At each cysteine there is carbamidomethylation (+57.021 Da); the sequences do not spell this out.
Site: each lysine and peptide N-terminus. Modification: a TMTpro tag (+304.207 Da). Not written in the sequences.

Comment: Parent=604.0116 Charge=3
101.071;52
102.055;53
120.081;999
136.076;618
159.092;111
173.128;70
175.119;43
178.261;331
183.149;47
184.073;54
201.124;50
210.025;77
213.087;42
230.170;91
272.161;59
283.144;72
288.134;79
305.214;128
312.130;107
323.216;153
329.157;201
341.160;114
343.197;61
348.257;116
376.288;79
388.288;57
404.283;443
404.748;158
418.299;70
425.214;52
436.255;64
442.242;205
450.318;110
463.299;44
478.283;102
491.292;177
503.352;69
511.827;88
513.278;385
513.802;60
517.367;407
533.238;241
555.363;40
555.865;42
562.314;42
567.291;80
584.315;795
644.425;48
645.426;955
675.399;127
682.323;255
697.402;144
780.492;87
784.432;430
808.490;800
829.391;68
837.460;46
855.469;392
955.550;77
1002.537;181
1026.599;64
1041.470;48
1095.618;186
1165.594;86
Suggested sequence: VIQYFASIAAIGD[-18.0106]R
Confidence: 85%
PTMs: dehydration on D13
Calculated mass: 1809.0110 Da
Mass error: +1.1 ppm
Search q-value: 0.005
From protein: Myosin-6 (Myh6, Q02566)
Location: 191-204
Taxon: Mus musculus
Fragment annotation:
| m/z | ion |
|---|---|
| 101.07 | immonium Q |
| 120.08 | immonium F |
| 136.08 | immonium Y |
| 173.13 | SI-CO internal |
| 175.12 | y1 |
| 201.12 | SI internal |
| 272.16 | ASI internal |
| 305.21 | whole tag |
| 312.13 | y3-NH3 |
| 329.16 | y3 |
| 343.20 | ASIA internal |
| 376.29 | a1 |
| 404.28 | b1 |
| 425.21 | y4-NH3 |
| 442.24 | y4 |
| 513.28 | y5 |
| 517.37 | b2 |
| 567.29 | y6-NH3 |
| 584.32 | y6 |
| 645.43 | b3 |
| 697.40 | y7 |
| 780.49 | a4 |
| 784.43 | y8 |
| 808.49 | b4 |
| 837.46 | y9-H2O |
| 855.47 | y9 |
| 955.55 | b5 |
| 1002.54 | y10 |
| 1026.60 | b6 |
| 1095.62 | b7-H2O |
| 1165.59 | y11 |

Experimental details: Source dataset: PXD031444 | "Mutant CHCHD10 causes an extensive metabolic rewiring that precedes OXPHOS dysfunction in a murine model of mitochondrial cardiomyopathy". Taxon: Mus musculus. Experimental condition: material: heart. The peptides come from proteins digested with trypsin. Instrument: Orbitrap Fusion Lumos, HCD.